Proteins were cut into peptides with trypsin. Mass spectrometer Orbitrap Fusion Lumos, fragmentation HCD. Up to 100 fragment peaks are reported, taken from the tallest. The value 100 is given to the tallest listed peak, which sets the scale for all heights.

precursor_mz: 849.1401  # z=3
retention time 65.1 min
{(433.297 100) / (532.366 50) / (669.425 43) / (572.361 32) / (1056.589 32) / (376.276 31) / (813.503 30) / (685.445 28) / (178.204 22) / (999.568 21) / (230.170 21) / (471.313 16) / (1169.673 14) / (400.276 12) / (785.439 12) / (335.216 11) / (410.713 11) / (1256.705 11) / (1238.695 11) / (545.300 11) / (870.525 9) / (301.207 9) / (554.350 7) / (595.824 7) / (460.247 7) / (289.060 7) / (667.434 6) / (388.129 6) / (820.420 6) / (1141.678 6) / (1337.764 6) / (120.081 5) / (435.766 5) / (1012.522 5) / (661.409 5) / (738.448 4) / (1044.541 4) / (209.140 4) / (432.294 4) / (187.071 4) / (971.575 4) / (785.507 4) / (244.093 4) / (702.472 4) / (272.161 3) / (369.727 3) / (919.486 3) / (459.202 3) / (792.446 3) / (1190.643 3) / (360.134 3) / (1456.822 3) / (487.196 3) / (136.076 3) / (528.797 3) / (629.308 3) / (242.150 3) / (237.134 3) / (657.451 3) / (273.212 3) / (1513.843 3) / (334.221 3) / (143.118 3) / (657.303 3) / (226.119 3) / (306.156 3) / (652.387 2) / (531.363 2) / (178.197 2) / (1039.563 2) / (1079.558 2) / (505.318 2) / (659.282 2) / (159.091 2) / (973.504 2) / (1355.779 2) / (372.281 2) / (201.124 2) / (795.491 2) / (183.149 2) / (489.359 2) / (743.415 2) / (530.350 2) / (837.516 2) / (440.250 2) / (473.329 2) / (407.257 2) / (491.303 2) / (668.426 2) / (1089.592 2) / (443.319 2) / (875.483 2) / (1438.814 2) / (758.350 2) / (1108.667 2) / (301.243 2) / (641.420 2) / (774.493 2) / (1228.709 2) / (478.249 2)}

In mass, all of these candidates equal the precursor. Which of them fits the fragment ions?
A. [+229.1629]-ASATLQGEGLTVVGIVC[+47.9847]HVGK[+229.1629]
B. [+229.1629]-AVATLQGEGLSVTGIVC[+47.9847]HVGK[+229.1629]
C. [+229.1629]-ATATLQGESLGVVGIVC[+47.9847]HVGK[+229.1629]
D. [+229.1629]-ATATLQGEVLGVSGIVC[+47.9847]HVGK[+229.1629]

The peptide is [+229.1629]-AVATLQGEGLSVTGIVC[+47.9847]HVGK[+229.1629] (B). Matched b and y ions stand at 15 for A, 27 for B, 14 for C and 14 for D.

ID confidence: very likely, 90%
Assigned peaks:
187.071 → GE internal
201.124 → LS internal
209.140 → HV-CO internal
230.170 → cleaved tag
237.134 → HV internal
242.150 → LQ internal
244.093 → GEG internal
272.161 → VAT internal
273.212 → a1
289.060 → C[+47.9847]H internal
301.207 → b1
335.216 → y4^2
372.281 → a2
376.276 → y1
388.129 → VC[+47.9847]H internal
400.276 → b2
410.713 → y5^2
433.297 → y2
443.319 → a3
460.247 → y6^2
471.313 → b3
487.196 → VC[+47.9847]HV internal
532.366 → y3
545.300 → y8^2
554.350 → b4-H2O
572.361 → b4
595.824 → y9^2
657.451 → a5
667.434 → b5-H2O
669.425 → y4
685.445 → b5
785.507 → a6
795.491 → b6-H2O
813.503 → b6
820.420 → y5
870.525 → b7
919.486 → y6
971.575 → a8
999.568 → b8
1039.563 → b9-NH3
1056.589 → b9
1089.592 → y8
1141.678 → a10
1169.673 → b10
1190.643 → y9
1228.709 → a11
1238.695 → b11-H2O
1256.705 → b11
1337.764 → b12-H2O
1355.779 → b12
1438.814 → b13-H2O
1456.822 → b13
1513.843 → b14